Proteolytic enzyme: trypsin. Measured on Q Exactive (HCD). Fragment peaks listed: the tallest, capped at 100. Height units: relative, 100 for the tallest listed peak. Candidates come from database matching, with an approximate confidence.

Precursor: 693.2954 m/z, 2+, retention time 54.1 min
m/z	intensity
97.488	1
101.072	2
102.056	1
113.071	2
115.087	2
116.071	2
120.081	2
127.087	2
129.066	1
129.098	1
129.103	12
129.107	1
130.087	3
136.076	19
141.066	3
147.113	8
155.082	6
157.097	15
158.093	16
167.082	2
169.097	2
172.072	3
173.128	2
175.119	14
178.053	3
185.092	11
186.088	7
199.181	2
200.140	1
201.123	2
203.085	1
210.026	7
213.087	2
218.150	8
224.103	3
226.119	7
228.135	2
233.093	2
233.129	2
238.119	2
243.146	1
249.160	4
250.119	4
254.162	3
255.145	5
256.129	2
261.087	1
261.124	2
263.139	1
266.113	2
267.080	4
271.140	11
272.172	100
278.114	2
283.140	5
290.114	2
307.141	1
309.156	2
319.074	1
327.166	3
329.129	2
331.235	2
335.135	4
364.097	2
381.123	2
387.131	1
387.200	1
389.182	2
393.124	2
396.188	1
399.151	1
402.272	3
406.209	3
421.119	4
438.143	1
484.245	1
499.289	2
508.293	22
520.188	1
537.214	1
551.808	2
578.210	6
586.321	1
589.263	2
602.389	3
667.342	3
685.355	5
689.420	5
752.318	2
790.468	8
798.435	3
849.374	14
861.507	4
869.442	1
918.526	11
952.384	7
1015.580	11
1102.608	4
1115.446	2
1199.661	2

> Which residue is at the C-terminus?
It is arginine (R).

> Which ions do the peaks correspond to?
175.119 y1 +R; 272.172 y2 +P; 387.200 y3 +D; 589.263 y5 +SD; 752.318 y6 +Y; 849.374 y7 +P; 952.384 y8 +C; 1115.446 y9 +Y; 157.097 b2 +VG; 271.140 b3 +N; 537.214 b5 +YC; 158.093 y1-NH3; 254.162 y2-H2O; 255.145 y2-NH3; 520.188 b5-NH3; 129.103 a2; 243.146 a3; 172.072 internal GN; 185.092 internal DP-CO; 213.087 internal DP; 233.129 internal PY-CO; 250.119 internal NY-CO; 261.124 internal PY; 267.080 internal YC; 278.114 internal NY; 335.135 internal GNY; 381.123 internal NYC; 438.143 internal GNYC; 578.210 internal PYSDD; 136.076 immonium Y

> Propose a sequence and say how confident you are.
1) VGNYCPYSDDPR	secure

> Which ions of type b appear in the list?
b2, b3 and b5.

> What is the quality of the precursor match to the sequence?
m/z (calc) = 693.2932; error = +3.2 ppm.